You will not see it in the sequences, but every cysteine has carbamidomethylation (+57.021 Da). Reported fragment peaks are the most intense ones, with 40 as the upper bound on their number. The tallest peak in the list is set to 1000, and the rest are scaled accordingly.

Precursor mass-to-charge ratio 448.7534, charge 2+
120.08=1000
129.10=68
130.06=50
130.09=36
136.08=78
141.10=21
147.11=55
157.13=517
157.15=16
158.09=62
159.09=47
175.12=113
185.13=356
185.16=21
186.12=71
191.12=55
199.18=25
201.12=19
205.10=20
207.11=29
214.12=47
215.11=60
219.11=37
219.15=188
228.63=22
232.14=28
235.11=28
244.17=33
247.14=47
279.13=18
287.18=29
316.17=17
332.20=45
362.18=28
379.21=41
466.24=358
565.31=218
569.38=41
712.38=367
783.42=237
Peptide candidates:
#1 IAFVSFGR (prob. 99%)
Theoretical neutral mass: 895.4916 Da | Mass error: +0.7 ppm | Intensity explained: 84% | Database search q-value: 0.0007 | Source protein: Large ribosomal subunit protein eL14 (RPL14, A0A8V0Z4Q7) | Taxon: Gallus gallus | Precursor neutral mass: 895.492 Da
Explained peaks: {"175.12": "y1", "232.14": "y2", "379.21": "y3", "466.24": "y4", "565.31": "y5", "712.38": "y6", "783.42": "y7", "185.13": "b2", "332.20": "b3", "158.09": "y1-NH3", "215.11": "y2-NH3", "362.18": "y3-NH3", "157.13": "a2", "191.12": "int. AF-CO", "205.10": "int. FG", "207.11": "int. SF-CO", "219.11": "int. AF", "219.15": "int. FV-CO", "235.11": "int. SF", "247.14": "int. FV", "120.08": "immonium F"}

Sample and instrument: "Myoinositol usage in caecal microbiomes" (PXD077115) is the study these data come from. Organism: Gallus gallus. The study asks how gut bacteria of laying hens use myo-inositol, using anaerobic enrichment cultures from ileal and caecal digesta of three hens grown in minimal medium without myo-inositol, with unlabelled myo-inositol or with 13C-labelled myo-inositol. Cultures were sampled over a 36 h time course for metaproteomics with protein stable-isotope probing and 13C-NMR metabolomics. The sample: material: enrichment culture cell pellet from caecal digesta; treatment: 13C-labelled myo-inositol, 1 mM; dose: 1 mM; time: 8 hour incubation; medium: anaerobic minimal medium, 39 °C. The digest was prepared with trypsin. The instrument was Q Exactive HF, and the fragmentation method was HCD.